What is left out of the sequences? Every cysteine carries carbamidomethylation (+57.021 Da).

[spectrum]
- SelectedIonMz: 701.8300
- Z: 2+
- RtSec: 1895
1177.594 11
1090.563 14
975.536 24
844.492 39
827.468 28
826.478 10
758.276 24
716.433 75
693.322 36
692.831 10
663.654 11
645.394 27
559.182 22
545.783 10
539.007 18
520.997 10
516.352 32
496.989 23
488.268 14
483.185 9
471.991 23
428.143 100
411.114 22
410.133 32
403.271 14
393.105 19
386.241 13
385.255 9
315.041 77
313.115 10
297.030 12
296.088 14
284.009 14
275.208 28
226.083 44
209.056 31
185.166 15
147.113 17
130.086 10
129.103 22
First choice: [-17.0265]-QNSDMQAELQKK
P(correct): 90%
Next best: none
Mods: cyclisation to pyroglutamate on the N-terminus | Precursor mass error: -7.4 ppm | Matched intensity: 76% | Residues the ladder does not order: Q1-N2
Matched peaks: 129.10 is y_1-H2O | 130.09 is y_1-NH3 | 147.11 is y_1 | 209.06 is b_2-NH3 | 226.08 is b_2 | 275.21 is y_2 | 296.09 is b_3-NH3 | 313.12 is b_3 | 385.26 is y_3-H2O | 386.24 is y_3-NH3 | 403.27 is y_3 | 410.13 is b_4-H2O | 411.11 is b_4-NH3 | 428.14 is b_4 | 488.27 is y_8++ | 516.35 is y_4 | 545.78 is y_9++ | 559.18 is b_5 | 645.39 is y_5 | 692.83 is p-H2O++ | 693.32 is p-NH3++ | 716.43 is y_6 | 758.28 is b_7 | 826.48 is y_7-H2O | 827.47 is y_7-NH3 | 844.49 is y_7 | 975.54 is y_8 | 1090.56 is y_9 | 1177.59 is y_10

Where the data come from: Organism of origin: Homo sapiens. The peptides result from digestion with trypsin. Ions fragmented via HCD.